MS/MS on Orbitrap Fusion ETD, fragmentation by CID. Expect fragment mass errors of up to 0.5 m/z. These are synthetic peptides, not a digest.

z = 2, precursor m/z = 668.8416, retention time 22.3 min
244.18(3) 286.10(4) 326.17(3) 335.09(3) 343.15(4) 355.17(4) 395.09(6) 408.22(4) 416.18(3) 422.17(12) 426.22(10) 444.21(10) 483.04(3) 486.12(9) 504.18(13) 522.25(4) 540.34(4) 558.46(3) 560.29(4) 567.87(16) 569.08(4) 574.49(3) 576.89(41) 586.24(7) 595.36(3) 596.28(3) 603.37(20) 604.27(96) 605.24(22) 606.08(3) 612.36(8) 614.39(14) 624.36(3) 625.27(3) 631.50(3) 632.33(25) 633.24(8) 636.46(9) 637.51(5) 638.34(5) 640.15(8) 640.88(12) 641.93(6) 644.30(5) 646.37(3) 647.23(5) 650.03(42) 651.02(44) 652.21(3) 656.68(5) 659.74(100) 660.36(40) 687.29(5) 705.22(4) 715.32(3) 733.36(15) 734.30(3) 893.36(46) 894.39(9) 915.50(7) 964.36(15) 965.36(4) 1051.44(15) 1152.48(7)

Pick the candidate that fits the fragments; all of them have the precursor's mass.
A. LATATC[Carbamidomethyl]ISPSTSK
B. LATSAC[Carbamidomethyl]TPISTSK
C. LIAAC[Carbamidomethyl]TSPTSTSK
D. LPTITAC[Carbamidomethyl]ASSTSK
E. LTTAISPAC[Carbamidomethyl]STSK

Answer: B

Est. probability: 99%
Fragment ions:
ion	m/z
y3 +TSK	335.09
y4 +S	422.17
y6 +PI	632.33
y7 +T	733.36
y8 +C[Carbamidomethyl]	893.36
y9 +A	964.36
y10 +S	1051.44
y11 +T	1152.48
y11^2+	576.89
y12^2+ +A	612.36
b3 +LAT	286.10
b5 +SA	444.21
b6 +C[Carbamidomethyl]	604.27
b7 +T	705.22
b9 +PI	915.50
y6-H2O	614.39
y7-H2O	715.32
y11-H2O^2+	567.87
y12-H2O^2+	603.37
b4-H2O	355.17
b5-H2O	426.22
b6-H2O	586.24
b7-H2O	687.29
a5	416.18
parent-H2O^2+	659.74
b6 isotope	605.24
y6 isotope	633.24
y7 isotope	734.30
y8 isotope	894.39
y9 isotope	965.36